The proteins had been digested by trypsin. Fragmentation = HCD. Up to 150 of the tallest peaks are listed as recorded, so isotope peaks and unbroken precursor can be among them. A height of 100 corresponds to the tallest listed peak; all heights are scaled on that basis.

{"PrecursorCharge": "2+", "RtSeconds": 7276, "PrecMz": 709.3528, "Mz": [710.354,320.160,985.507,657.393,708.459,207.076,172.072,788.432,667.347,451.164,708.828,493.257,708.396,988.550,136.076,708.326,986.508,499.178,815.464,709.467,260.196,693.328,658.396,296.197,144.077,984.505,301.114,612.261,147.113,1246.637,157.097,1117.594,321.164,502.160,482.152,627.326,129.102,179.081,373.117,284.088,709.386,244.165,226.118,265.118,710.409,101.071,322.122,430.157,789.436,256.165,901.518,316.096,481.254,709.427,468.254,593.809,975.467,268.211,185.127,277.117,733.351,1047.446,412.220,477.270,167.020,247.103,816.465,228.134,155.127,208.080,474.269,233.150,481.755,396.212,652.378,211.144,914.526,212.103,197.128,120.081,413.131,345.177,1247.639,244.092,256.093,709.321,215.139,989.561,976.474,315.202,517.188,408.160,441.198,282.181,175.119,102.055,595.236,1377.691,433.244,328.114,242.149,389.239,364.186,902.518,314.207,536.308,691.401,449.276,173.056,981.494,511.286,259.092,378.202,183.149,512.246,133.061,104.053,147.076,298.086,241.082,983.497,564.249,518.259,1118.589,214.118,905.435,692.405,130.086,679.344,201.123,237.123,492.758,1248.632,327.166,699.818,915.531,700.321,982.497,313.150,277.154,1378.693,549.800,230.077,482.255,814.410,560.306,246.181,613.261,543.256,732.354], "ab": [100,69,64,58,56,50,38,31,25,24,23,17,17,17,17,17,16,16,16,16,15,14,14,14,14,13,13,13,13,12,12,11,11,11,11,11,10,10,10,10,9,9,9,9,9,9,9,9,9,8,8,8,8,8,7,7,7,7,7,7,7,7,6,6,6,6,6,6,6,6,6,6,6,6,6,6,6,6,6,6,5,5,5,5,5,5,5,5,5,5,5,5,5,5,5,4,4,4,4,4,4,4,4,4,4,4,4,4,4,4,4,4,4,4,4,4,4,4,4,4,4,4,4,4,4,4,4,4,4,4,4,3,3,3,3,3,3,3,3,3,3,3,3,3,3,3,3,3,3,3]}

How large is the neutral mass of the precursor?
The neutral mass is 1416.691 Da, from (m/z − 1.00728) × 2.

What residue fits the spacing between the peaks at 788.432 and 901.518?
A gap of 113.086 fits leucine or isoleucine (L/I), residue mass 113.084.

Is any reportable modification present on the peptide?
Yes. To be listed: carbamylation on the N-terminus.

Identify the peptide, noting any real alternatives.
[Carbamyl]-QEESLMPSQVVK
Confidence in the match: firm
Other candidates: nothing close

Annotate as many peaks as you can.
ion	m/z
immonium Q	101.071
immonium E	102.055
immonium M	104.053
y1-H2O	129.102
y1-NH3	130.086
a1	144.077
y1	147.113
b1	172.072
y2	246.181
b2-NH3	284.088
b2	301.114
int PSQ	313.150
int PSQV	412.220
b3-NH3	413.131
b3	430.157
b4-H2O	499.178
int PSQVV	511.286
b4	517.188
b5-H2O	612.261
b5-H2O isotope	613.261
y6	657.393
y6 isotope	658.396
y7	788.432
y7 isotope	789.436
y8	901.518
y8 isotope	902.518
y9	988.550
y9 isotope	989.561
y10	1117.594
y10 isotope	1118.589
y11	1246.637
y11 isotope	1247.639
y11 2nd isotope	1248.632

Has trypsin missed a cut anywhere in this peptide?
Zero missed sites.

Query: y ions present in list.
y1, y2, y6, y7, y8, y9, y10 and y11.